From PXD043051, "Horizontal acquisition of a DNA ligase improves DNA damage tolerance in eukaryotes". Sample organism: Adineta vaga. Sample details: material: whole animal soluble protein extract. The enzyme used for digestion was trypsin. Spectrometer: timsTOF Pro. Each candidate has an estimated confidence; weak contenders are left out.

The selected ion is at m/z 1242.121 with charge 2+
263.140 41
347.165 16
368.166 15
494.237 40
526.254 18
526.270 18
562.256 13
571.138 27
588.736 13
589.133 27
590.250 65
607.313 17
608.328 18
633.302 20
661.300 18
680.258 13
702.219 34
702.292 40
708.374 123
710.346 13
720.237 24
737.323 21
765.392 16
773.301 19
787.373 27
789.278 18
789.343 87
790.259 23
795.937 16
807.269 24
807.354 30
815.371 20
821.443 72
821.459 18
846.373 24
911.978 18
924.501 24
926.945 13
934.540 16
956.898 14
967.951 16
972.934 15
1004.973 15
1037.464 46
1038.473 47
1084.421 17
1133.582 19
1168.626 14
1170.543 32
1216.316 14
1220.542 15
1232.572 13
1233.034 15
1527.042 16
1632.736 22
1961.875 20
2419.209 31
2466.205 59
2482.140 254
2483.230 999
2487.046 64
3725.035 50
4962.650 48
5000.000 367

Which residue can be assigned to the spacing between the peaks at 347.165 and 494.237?
The difference is 147.072, which corresponds to phenylalanine (F), residue mass 147.068.

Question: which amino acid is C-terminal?
Arginine, symbol R.

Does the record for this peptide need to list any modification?
Yes, record oxidation on M2.

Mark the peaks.
347.165 -> y3; 494.237 -> y4; 607.313 -> y5; 708.374 -> y6; 821.459 -> y7; 934.540 -> y8; 911.978 -> y16++; 590.250 -> b5; 789.343 -> b7; 846.373 -> b8; 1170.543 -> b11; 526.254 -> b5-CH4SO; 1038.473 -> b10-H2O; 562.256 -> a5; 2483.230 -> precursor

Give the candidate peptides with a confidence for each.
AM[Oxidation]LEEAQGPINFTMLLTLFGDR, firm, 99%